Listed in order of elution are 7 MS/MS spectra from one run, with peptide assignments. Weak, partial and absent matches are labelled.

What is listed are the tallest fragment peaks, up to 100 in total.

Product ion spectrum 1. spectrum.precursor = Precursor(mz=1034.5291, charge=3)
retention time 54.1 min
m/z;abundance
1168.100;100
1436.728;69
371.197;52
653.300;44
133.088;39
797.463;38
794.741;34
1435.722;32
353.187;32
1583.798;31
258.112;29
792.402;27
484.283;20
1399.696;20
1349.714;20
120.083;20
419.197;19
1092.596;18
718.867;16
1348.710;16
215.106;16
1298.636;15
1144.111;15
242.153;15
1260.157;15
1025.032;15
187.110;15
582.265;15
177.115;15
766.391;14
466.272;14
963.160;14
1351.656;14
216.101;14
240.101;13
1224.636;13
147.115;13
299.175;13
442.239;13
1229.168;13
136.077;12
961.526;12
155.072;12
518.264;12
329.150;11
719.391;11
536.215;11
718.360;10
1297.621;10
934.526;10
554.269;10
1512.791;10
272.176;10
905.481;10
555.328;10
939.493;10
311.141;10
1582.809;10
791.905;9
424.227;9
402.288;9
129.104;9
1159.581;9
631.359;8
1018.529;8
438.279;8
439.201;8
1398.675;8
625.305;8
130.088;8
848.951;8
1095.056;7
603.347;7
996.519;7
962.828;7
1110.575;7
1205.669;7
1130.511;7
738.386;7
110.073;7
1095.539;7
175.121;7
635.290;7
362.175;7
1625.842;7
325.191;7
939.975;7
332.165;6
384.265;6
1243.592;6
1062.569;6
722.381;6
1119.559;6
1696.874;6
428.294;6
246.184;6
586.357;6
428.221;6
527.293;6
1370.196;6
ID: DVFGYAIPSDKVGEC(cam)WAISAHPNGPSVVK with an M+1 precursor (prob. 99%)
Molecular formula: C140H210N36O42S
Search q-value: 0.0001
Species: Carnobacterium maltaromaticum
Fragment assignments: imm. H (110.073), imm. F (120.083), y1-H2O (129.104), y1-NH3 (130.088), imm. Y (136.077), y1 (147.115), a2 (187.110), b2 (215.106), y2 (246.184), b3 (362.175), b4 (419.197), internal PSDK (428.221), internal FGYA (439.201), internal PSDKV (527.293), a5 (554.269), b5 (582.265), y6 (586.357), y12^2 (603.347), a6 (625.305), b6-H2O (635.290), b6 (653.300), b7 (766.391), y8 (797.463), y9 (934.526), y27^3 (962.828), y27^3+i (963.160), y19^2 (1018.529), y11 (1092.596), y21-H2O^2 (1110.575), y21^2 (1119.559), y22-NH3^2 (1159.581), y22^2 (1168.100), y12 (1205.669), y23^2 (1224.636), y24^2 (1260.157), y26^2 (1370.196)

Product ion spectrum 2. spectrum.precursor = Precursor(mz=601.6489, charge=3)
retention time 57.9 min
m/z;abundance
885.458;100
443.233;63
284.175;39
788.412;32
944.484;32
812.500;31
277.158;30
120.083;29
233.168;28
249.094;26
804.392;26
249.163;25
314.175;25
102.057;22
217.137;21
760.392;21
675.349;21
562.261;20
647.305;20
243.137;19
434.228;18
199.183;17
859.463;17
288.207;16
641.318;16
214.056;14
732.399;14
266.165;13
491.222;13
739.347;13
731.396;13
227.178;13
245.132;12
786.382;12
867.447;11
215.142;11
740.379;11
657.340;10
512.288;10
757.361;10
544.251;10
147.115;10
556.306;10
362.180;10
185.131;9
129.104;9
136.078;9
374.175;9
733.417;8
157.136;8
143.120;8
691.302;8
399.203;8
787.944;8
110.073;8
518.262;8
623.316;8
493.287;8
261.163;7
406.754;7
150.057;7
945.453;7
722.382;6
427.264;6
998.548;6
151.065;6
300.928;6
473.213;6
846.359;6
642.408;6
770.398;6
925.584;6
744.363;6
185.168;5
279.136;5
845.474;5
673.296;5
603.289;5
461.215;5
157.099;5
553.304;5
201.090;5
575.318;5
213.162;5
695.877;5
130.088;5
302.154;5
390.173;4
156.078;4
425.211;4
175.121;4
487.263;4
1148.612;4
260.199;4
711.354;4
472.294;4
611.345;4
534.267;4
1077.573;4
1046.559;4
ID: TM(ox)LEALEIPFEIDHK with an M+1 precursor (prob. 99%)
Molecular formula: C81H128N18O26S
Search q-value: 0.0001
Species: Carnobacterium maltaromaticum
Fragment assignments: imm. E (102.057), imm. H (110.073), imm. F (120.083), y1-H2O (129.104), y1-NH3 (130.088), y1 (147.115), b2 (249.094), y2-H2O (266.165), y2 (284.175), internal LEA (314.175), b3 (362.180), internal PFE (374.175), internal M(ox)LE (390.173), y3 (399.203), internal LEAL (427.264), y7-H2O^2 (434.228), y7^2 (443.233), internal M(ox)LEA (461.215), b4-H2O (473.213), internal EIPF (487.263), b4 (491.222), y4 (512.288), a5 (534.267), b5-H2O (544.251), b5 (562.261), b6-CH4SO (611.345), y5-H2O (623.316), b6-H2O (657.340), b6 (675.349), internal PFEIDH (739.347), y6-H2O (770.398), b7-H2O (786.382), b7 (804.392), y7-H2O (867.447), y7 (885.458), y8 (998.548)

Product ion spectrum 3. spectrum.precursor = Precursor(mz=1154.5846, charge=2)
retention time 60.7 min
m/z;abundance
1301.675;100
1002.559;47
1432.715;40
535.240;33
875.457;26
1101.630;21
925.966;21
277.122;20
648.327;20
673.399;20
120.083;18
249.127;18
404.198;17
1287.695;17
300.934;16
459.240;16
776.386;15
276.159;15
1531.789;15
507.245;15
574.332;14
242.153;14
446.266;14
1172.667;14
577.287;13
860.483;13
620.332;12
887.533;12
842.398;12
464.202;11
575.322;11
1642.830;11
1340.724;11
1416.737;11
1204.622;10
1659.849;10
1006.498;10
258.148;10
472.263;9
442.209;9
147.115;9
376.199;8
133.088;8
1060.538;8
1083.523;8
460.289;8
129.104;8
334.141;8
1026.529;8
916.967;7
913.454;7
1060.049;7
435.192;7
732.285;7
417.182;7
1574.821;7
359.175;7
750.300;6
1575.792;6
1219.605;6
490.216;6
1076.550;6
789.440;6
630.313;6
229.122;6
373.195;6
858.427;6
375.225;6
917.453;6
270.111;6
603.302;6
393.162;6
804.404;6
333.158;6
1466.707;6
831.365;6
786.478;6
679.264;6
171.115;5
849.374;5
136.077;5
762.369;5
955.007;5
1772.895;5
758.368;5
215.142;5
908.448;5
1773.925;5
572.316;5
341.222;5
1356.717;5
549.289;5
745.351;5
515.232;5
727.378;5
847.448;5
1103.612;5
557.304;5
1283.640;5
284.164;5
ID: AAGGFMIQVMPGATDATLDAIEK with an M+1 precursor (prob. 99%)
Molecular formula: C100H163N25O33S2
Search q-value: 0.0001
Species: Carnobacterium maltaromaticum
Fragment assignments: imm. F (120.083), y1-H2O (129.104), y1 (147.115), y2-H2O (258.148), y2 (276.159), internal AGGF (333.158), internal IQV (341.222), internal MIQ (373.195), internal GGFM (393.162), b5 (404.198), internal MIQV (472.263), a6 (507.245), b6 (535.240), y5-H2O (557.304), a7 (620.332), b7-H2O (630.313), b7 (648.327), b8-H2O (758.368), b8 (776.386), y7 (789.440), b9-NH3 (858.427), y8 (860.483), b9 (875.457), b10 (1006.498), y12 (1204.622), y13 (1301.675), y14 (1432.715), y15 (1531.789), y16-NH3 (1642.830), y16 (1659.849)

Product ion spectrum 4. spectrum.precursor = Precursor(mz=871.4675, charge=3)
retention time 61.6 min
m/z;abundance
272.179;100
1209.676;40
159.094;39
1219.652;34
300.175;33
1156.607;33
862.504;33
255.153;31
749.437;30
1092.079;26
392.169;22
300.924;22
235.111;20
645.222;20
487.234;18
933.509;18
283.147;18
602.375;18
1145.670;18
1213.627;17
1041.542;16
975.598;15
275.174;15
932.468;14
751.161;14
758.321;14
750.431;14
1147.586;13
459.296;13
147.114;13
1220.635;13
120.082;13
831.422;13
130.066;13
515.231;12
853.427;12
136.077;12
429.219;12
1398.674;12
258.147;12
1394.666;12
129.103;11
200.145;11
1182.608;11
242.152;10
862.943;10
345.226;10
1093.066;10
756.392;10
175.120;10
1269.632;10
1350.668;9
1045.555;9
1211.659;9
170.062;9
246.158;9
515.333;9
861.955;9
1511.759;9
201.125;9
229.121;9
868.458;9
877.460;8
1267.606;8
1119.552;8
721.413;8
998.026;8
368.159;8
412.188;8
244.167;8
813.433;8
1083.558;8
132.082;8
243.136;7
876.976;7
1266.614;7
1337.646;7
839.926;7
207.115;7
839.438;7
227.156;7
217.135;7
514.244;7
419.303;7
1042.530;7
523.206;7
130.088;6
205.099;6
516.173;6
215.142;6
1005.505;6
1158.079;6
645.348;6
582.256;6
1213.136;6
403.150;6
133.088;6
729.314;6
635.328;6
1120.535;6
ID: WLETSELQIIESHLTGEADAIQK with an M+1 precursor (prob. 90%)
Molecular formula: C115H183N29O40
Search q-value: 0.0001
Species: Carnobacterium maltaromaticum
Fragment assignments: y1-H2O (129.103), y1-NH3 (130.088), y1 (147.114), imm. W (159.094), y2-NH3 (258.147), a2 (272.179), y2 (275.174), b2 (300.175), b3 (429.219), y4 (459.296), y12^2 (635.328), y6 (645.348), y14^2 (756.392), y8 (831.422), y16-NH3^2 (868.458), y16^2 (876.976), y9 (932.468), y17^2 (933.509), y18^2 (998.026), y19^2 (1041.542), y10 (1045.555), y20-NH3^2 (1083.558), y20^2 (1092.079), y21-H2O^2 (1147.586), y21^2 (1156.607), y11 (1182.608), y22^2 (1213.136), b10 (1213.627), y12 (1269.632), y13 (1398.674), y14 (1511.759)

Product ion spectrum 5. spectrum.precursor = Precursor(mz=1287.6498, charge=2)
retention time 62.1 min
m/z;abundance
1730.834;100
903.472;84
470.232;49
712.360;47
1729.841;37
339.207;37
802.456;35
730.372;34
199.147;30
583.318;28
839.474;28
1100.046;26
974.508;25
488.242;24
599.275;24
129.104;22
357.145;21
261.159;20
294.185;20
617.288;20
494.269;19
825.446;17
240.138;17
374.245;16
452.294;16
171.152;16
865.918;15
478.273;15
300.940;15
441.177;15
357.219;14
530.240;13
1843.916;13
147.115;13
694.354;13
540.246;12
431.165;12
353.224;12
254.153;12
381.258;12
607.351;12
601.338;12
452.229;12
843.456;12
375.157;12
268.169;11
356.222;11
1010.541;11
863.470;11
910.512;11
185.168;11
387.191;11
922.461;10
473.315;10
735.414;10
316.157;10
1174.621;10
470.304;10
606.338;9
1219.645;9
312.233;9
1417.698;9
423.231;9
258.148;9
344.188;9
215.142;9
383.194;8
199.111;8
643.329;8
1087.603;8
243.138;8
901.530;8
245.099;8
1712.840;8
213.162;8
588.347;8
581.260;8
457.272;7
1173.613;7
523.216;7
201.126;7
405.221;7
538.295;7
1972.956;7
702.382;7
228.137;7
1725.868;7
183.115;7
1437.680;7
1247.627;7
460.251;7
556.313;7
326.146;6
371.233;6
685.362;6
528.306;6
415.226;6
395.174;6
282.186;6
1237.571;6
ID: LSDATIELPTDQ(deam)DYFQQLAEFK with an M+1 precursor (prob. 80%) or LSDATIELPTDQDYFQQLAEFK with an M+2 precursor (prob. 10%)
The 1 Da shift has two readings: isotope or deamidation.
Species: Carnobacterium maltaromaticum
Fragment assignments under the best match: y1-H2O (129.104), y1 (147.115), b2-H2O (183.115), b2 (201.126), y2 (294.185), b3 (316.157), internal TIE (344.188), internal IEL (356.222), internal SDAT (375.157), b4 (387.191), y3-H2O (405.221), internal ATIE (415.226), y3 (423.231), internal TIEL (457.272), b5-H2O (470.232), b5 (488.242), y4 (494.269), b6-H2O (583.318), b6 (601.338), y5 (607.351), b7-H2O (712.360), b7 (730.372), y6 (735.414), b8-H2O (825.446), b8 (843.456), y7 (863.470), y14^2 (865.918), y15^2 (922.461), y8 (1010.541), y9 (1173.613), y9+i (1174.621), y11 (1417.698), y14 (1730.834), y15 (1843.916), y16 (1972.956)

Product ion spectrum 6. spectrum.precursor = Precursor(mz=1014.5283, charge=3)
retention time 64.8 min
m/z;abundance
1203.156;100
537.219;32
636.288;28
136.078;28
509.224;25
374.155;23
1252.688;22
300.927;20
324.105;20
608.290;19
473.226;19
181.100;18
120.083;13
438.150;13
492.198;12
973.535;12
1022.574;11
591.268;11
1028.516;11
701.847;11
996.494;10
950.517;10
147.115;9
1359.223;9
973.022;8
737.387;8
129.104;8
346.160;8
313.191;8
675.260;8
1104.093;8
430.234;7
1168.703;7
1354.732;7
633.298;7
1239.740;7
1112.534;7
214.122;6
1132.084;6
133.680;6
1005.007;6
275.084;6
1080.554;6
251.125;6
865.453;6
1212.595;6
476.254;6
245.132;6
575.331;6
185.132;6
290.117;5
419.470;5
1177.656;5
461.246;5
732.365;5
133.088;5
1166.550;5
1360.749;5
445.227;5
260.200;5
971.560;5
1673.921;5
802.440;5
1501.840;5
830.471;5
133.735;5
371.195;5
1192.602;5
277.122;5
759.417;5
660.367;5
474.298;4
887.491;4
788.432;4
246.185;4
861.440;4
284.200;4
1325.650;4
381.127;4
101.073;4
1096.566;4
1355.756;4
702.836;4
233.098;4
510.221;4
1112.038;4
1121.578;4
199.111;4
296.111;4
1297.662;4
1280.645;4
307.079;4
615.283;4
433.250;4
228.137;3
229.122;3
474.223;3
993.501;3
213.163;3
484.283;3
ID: YC(cam)GGVVPTYVGDVTAFDAPLKAVADEVVK with an M+1 precursor (prob. 99%)
Molecular formula: C138H214N32O43S
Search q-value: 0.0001
Species: Carnobacterium maltaromaticum
Fragment assignments: imm. F (120.083), y1-H2O (129.104), imm. Y (136.078), y1 (147.115), internal PT-H2O (181.100), internal PT (199.111), internal GGV (214.122), internal EV (229.122), y2 (246.185), internal C(cam)GG (275.084), a2 (296.111), internal GGVV (313.191), b2 (324.105), internal VGDV (371.195), internal C(cam)GGV (374.155), b3 (381.127), b4 (438.150), internal VPTY (461.246), y4 (474.298), a5 (509.224), b5 (537.219), a6 (608.290), internal PTYVGD (633.298), b6 (636.288), y6 (660.367), y8 (830.471), y26^3 (887.491), y19^2 (973.022), y20^2 (1022.574), y21^2 (1104.093), y11 (1168.703), y23^2 (1203.156), y12 (1239.740), y24^2 (1252.688), y27^2 (1359.223), y14 (1501.840), y16 (1673.921)

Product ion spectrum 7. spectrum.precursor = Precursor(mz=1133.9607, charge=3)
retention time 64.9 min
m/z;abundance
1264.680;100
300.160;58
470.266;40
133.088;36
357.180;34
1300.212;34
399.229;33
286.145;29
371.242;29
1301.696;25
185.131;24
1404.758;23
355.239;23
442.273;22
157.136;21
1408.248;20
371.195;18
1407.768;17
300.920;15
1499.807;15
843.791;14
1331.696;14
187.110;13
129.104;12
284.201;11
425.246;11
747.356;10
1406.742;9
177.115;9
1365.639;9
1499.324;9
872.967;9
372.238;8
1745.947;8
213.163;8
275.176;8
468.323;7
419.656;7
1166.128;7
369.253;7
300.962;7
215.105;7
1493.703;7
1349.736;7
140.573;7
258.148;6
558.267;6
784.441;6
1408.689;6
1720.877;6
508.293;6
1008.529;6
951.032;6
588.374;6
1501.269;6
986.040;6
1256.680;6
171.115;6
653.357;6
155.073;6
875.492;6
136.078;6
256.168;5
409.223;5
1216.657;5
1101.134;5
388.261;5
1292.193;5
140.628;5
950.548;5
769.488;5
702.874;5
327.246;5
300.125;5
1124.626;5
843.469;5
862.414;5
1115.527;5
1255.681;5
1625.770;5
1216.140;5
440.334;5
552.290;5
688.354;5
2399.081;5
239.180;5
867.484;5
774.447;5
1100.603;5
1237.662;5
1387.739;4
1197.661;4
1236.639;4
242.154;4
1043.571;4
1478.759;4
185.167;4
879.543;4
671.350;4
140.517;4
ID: EGGRLADVAPTMLDLLGVEKPVEMTGESLIQK with an M+3 precursor (prob. 90%)
Molecular formula: C147H250N38O49S2
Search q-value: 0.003
Species: Carnobacterium maltaromaticum
Fragment assignments: y1-H2O (129.104), y2-NH3 (258.148), y2 (275.176), internal LLG (284.201), internal ADV (286.145), internal LAD (300.160), internal LIQ (355.239), internal ADVA (357.180), y3 (388.261), internal LADV (399.229), internal SLIQ (442.273), internal PTMLD (558.267), y5 (588.374), internal PTMLDL (671.350), y7 (774.447), y16^2 (872.967), y8 (875.492), y18^2 (986.040), y19^2 (1043.571), y22^2 (1216.140), y11-H2O (1216.657), y23-H2O^2 (1255.681), y23^2 (1264.680), y24^2 (1300.212), y12 (1331.696), y25^2 (1349.736), b14-H2O (1408.689), y28^2 (1499.324)

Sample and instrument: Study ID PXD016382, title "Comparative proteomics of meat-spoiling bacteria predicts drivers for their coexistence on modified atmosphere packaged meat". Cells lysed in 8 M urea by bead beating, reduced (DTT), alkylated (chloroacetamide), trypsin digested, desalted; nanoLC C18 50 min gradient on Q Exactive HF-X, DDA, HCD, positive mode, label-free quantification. The proteins had been digested by trypsin. How were the spectra acquired? On Q Exactive HF-X, using HCD.